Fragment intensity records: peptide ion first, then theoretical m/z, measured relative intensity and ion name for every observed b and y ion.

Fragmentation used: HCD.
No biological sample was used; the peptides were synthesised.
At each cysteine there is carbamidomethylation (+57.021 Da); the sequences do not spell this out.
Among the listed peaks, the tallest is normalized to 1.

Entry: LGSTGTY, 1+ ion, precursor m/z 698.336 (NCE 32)
171.1128 0.841 (b2)
182.0812 1.000 (y1)
258.1448 0.500 (b3)
283.1288 0.939 (y2)
340.1503 0.342 (y3)
359.1925 0.183 (b4)
416.2140 0.207 (b5)
441.1980 0.354 (y4)
517.2617 0.317 (b6)
528.2300 0.159 (y5)

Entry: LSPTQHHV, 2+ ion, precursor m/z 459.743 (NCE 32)
201.1234 0.210 (b2)
255.1452 0.280 (y2)
311.1588 0.050 (y5²⁺)
359.6852 1.000 (y6²⁺)
392.2041 0.190 (y3)
403.2012 0.230 (y7²⁺)
520.2626 0.130 (y4)
621.3104 0.350 (y5)
718.3631 0.510 (y6)
805.3951 0.080 (y7)

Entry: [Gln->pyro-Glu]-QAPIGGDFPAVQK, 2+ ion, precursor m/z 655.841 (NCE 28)
147.1128 0.130 (y1)
275.1714 0.250 (y2)
280.1292 0.550 (b3)
374.2398 0.110 (y3)
393.2133 0.280 (b4)
445.2769 0.040 (y4)
450.2347 0.160 (b5)
507.2562 0.060 (b6)
516.2797 0.020 (y10²⁺)
542.3297 0.470 (y5)
564.8060 0.870 (y11²⁺)
600.3246 0.010 (y12²⁺)
622.2831 0.130 (b7)
689.3981 0.270 (y6)
769.3515 0.050 (b8)
804.4250 0.110 (y7)
861.4465 0.260 (y8)
918.4680 1.000 (y9)
1031.5520 0.130 (y10)

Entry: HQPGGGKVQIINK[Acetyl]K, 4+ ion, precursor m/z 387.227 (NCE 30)
147.1128 0.120 (y1)
182.0924 0.030 (b3²⁺)
210.6031 0.070 (b4²⁺)
266.1248 1.000 (b2)
272.6763 0.020 (y4²⁺)
317.2183 0.260 (y2)
331.6721 0.020 (b7²⁺)
381.2063 0.060 (b8²⁺)
420.1990 0.040 (b4)
431.2613 0.600 (y3)
445.2356 0.080 (b9²⁺)
477.2205 0.020 (b5)
501.7776 0.050 (b10²⁺)
506.8293 0.020 (y8²⁺)
534.2419 0.080 (b6)
535.3400 0.020 (y9²⁺)
544.3453 0.300 (y4)
563.8508 0.100 (y10²⁺)
592.3615 0.050 (y11²⁺)
657.4294 0.080 (y5)
662.3369 0.020 (b7)
785.4880 0.080 (y6)
884.5564 0.040 (y7)

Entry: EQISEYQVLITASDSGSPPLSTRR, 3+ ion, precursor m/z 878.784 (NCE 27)
175.1190 0.023 (y1)
258.1085 0.375 (b2)
371.1925 0.068 (b3)
413.7483 0.034 (y7²⁺)
529.2911 0.068 (y10²⁺)
630.3206 0.034 (y12²⁺)
665.8391 0.045 (y13²⁺)
716.3630 0.170 (y14²⁺)
772.9050 0.136 (y15²⁺)
829.4470 0.273 (y16²⁺)
878.9813 0.239 (y17²⁺)
943.0105 0.295 (y18²⁺)
1024.5422 0.545 (y19²⁺)
1057.5748 0.057 (y10)
1089.0635 0.250 (y20²⁺)
1132.5795 1.000 (y21²⁺)
1189.1216 0.432 (y22²⁺)

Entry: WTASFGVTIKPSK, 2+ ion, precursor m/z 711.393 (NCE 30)
147.1128 0.150 (y1)
234.1448 0.120 (y2)
288.1343 0.410 (b2)
331.1976 0.800 (y3)
446.2034 0.070 (b4)
459.2926 0.370 (y4)
532.3110 0.120 (y10²⁺)
567.8295 0.220 (y11²⁺)
572.3766 0.140 (y5)
618.3533 0.210 (y12²⁺)
673.4243 0.450 (y6)
772.4927 0.150 (y7)
829.5142 0.600 (y8)
976.5826 0.390 (y9)
1063.6146 0.550 (y10)
1134.6517 1.000 (y11)
1235.6995 0.250 (y12)

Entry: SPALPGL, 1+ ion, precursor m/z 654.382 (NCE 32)
185.0921 0.100 (b2)
189.1234 0.010 (y2)
256.1292 1.000 (b3)
286.1761 0.850 (y3)
369.2133 0.310 (b4)
399.2602 0.070 (y4)
466.2660 0.020 (b5)

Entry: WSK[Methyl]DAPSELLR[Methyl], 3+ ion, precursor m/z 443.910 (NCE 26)
189.1346 0.250 (y1)
208.1550 0.030 (y3²⁺)
301.6503 0.030 (b5²⁺)
302.2187 0.510 (y2)
350.1767 0.170 (b6²⁺)
364.7187 0.380 (y6²⁺)
415.3027 0.800 (y3)
528.8060 0.050 (y9²⁺)
531.2562 0.110 (b4)
544.3453 0.540 (y4)
572.3220 1.000 (y10²⁺)
602.2933 0.670 (b5)
631.3774 0.780 (y5)
728.4301 0.160 (y6)
786.3781 0.160 (b7)
799.4672 0.040 (y7)
914.4942 0.050 (y8)
915.4207 0.140 (b8)